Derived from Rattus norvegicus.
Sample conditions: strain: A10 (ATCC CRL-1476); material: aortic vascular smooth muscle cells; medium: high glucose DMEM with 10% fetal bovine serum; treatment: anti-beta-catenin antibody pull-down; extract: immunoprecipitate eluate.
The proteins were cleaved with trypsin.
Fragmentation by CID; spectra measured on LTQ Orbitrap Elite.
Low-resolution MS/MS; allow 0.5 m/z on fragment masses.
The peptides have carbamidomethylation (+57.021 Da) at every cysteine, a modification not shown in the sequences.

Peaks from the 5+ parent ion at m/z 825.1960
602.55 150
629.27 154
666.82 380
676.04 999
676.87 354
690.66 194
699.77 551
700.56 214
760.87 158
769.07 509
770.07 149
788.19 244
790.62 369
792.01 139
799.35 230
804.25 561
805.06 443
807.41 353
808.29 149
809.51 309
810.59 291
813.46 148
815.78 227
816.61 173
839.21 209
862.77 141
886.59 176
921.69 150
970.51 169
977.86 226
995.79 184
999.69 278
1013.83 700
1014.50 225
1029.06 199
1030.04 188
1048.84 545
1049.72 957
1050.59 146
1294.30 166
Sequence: unknown
Measured neutral mass: 4120.944 Da